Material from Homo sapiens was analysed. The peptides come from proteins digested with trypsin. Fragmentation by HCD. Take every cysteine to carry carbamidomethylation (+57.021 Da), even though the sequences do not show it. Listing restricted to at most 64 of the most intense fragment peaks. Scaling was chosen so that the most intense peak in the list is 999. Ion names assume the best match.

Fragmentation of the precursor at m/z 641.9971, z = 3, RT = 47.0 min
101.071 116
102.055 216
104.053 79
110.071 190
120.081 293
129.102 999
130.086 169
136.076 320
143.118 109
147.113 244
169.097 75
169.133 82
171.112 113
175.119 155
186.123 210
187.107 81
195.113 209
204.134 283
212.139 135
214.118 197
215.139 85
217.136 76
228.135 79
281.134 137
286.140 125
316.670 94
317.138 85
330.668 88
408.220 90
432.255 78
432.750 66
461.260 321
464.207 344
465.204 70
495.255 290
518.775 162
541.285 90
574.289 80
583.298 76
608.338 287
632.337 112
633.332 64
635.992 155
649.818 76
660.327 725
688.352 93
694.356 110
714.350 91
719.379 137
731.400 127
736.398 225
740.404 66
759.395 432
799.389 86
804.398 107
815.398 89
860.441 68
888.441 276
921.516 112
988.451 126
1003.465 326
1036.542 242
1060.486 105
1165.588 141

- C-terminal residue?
  K (lysine).

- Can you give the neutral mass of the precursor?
  By the relation M = (m/z − 1.00728) × 3, M is 1922.969 Da.

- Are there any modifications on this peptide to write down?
  Yes: deamidation on N8.

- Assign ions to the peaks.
  y1 (147.113), y2 (204.134), y4 (408.220), y5 (495.255), y6 (608.338), y7 (736.398), y8^2 (432.750), y9 (921.516), y9^2 (461.260), y10 (1036.542), y10^2 (518.775), y11 (1165.588), y11^2 (583.298), b2 (317.138), b3 (464.207), b4^2 (281.134), b5 (660.327), b5^2 (330.668), b6 (759.395), b7 (888.441), b8 (1003.465), b9 (1060.486), y1-18 (129.102), y1-17 (130.086), y2-18 (186.123), y2-17 (187.107), y11-18^2 (574.289), b11-18^2 (649.818), a5 (632.337), a6 (731.400), a7 (860.441), prec-18^3 (635.992), immonium Q (101.071), immonium E (102.055), immonium F (120.081)

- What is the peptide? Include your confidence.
  CRFPVVEN[+0.9840]GKQISGFGK - confident